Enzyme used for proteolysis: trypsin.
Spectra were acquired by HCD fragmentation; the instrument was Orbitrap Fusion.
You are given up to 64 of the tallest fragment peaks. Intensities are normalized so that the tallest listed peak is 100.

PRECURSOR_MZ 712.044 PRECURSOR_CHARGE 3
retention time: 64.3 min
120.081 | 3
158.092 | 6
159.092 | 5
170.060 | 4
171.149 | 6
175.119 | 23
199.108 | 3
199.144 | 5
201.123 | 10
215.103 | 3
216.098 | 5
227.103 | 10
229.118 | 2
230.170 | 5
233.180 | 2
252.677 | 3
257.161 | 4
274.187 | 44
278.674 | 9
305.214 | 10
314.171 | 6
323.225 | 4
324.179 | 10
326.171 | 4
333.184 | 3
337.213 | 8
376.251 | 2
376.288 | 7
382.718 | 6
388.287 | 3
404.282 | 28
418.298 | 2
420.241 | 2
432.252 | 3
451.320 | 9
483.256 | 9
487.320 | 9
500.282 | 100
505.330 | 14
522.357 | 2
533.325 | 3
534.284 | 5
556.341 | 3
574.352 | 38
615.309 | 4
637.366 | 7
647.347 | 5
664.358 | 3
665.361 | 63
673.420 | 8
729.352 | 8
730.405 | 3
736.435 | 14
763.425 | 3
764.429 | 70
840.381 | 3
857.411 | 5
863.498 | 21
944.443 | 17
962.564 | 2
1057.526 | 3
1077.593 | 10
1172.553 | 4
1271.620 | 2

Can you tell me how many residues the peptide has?
It has 16 residues.

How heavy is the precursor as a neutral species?
Using (m/z − 1.00728) × 3, the mass is 2133.110 Da.

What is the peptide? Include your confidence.
* [TMTpro]-VTC[Carbamidomethyl]VVVDISQNDPEVR, probability 99%

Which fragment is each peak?
y1 +R (175.119); y2 +V (274.187); y4 +PE (500.282); y5 +D (615.309); y6 +N (729.352); y7 +Q (857.411); y8 +S (944.443); y9 +I (1057.526); y10 +D (1172.553); y11 +V (1271.620); b1 +[TMTpro]-V (404.282); b2 +T (505.330); b3 +C[Carbamidomethyl] (665.361); b4 +V (764.429); b5 +V (863.498); b6 +V (962.564); b7 +D (1077.593); y1-NH3 (158.092); y2-NH3 (257.161); y4-NH3 (483.256); y7-NH3 (840.381); b2-H2O (487.320); b3-H2O (647.347); a1 (376.288); a3 (637.366); a4 (736.435); internal VV-CO (171.149); internal PE-CO (199.108); internal VV (199.144); internal IS (201.123); internal VD (215.103); internal SQ (216.098); internal PE (227.103); internal DI (229.118); internal VVD (314.171); internal PEV (326.171); cleaved tag (305.214)

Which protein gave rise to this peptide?
Ig gamma-2A chain C region (Igg-2a, P20760), residues 134 to 149 (not unique: other genes encoding it, 3).